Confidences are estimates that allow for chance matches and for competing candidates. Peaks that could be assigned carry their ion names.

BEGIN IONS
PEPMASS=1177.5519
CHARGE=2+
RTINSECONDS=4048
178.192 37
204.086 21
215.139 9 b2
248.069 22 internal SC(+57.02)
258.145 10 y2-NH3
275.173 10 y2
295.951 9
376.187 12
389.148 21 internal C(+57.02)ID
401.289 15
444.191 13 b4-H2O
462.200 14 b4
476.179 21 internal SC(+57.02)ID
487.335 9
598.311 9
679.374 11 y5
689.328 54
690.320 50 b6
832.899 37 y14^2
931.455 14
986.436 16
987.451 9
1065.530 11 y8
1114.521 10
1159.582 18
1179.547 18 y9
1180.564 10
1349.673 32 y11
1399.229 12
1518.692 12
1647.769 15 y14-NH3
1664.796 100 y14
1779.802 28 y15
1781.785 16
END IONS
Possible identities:
* LTSC(+57.02)IDPSMGLNEEQKEFQK [highly likely]
Modifications: carbamidomethylation on C4
Chemical formula: C99H160N26O36S2
Calculated mass: 2353.0930 Da
Precursor mass error: -1.6 ppm
Matched intensity: 60%
Backbone bonds with an ion: 9 of 19
Source protein: Isobutyryl-CoA dehydrogenase, mitochondrial (ACAD8, Q9UKU7)
Peptide ends: one end was not made by the enzyme

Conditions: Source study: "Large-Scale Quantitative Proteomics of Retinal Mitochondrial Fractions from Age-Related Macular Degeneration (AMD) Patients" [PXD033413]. Derived from Homo sapiens. The sample: material: retinal pigment epithelium, organelle-enriched fraction; clinical group: early AMD (Minnesota Grading System stage 2). Protein cleavage by trypsin. Tandem mass spectra were obtained on Orbitrap Fusion Lumos.